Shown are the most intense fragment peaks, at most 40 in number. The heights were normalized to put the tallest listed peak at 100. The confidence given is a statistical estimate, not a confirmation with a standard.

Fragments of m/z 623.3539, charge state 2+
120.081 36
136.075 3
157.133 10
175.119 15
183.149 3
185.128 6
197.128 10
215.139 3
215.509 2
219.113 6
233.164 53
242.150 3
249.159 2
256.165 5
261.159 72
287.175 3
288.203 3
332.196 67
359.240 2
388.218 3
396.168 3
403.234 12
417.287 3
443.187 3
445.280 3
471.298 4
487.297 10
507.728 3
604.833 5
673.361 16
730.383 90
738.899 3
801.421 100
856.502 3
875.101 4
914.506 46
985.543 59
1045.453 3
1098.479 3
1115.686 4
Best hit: LFALAGGEQALR
Certainty: 0.99
Next best: none
Error: +4.4 ppm
Intensity explained: 90%
Bond coverage: 9 of 11
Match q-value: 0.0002
Protein match: 3-isopropylmalate dehydratase small subunit (leuD, A0A2K8U727)
Order taken from the database: L1-F2, G7-E8
Interpreted peaks:
* 120.081 = imm. F
* 157.133 = internal-AL-CO
* 175.119 = y1
* 185.128 = internal-AL
* 219.113 = internal-FA
* 233.164 = a2
* 242.150 = internal-LAG
* 256.165 = internal-ALA
* 261.159 = b2
* 288.203 = y2
* 332.196 = b3
* 359.240 = y3
* 403.234 = internal-FALA
* 417.287 = a4
* 445.280 = b4
* 487.297 = y4
* 673.361 = y6
* 730.383 = y7
* 801.421 = y8
* 914.506 = y9
* 985.543 = y10

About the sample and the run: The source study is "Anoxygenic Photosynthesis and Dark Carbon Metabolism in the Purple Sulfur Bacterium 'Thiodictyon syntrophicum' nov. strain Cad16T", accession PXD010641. The sample comes from Candidatus Thiodictyon syntrophicum str. Cad16. Experimental condition: strain: Cad16T; genome: GCA_002813775.1; material: cells from in situ dialysis bag culture; medium: autotrophic Pfennig's medium II; setting: Lake Cadagno chemocline, in situ. Proteins were cut into peptides with trypsin. Measured on Q Exactive (HCD).